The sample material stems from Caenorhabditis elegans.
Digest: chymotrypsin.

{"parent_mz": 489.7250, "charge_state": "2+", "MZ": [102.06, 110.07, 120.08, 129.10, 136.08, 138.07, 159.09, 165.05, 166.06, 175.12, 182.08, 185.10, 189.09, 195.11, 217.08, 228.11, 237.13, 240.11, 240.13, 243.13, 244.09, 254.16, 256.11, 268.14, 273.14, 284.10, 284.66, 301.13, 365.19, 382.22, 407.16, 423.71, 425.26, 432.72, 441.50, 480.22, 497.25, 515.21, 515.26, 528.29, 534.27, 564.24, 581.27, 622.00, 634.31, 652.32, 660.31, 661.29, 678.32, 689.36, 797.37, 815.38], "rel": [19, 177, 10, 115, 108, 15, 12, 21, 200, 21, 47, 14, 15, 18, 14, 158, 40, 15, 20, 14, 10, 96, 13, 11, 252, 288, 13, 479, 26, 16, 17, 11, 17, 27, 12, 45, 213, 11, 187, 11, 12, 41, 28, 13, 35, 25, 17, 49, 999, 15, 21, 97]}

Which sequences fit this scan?
- YHPRQDY (prob. 98%)

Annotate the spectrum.
182.08: y1
581.27: y4
678.32: y5
815.38: y6
301.13: b2
797.37: b6
407.16: y3-H2O
564.24: y4-NH3
660.31: y5-H2O
661.29: y5-NH3
273.14: a2
244.09: int QD
254.16: int PR
382.22: int PRQ
497.25: int PRQD
110.07: immonium H
136.08: immonium Y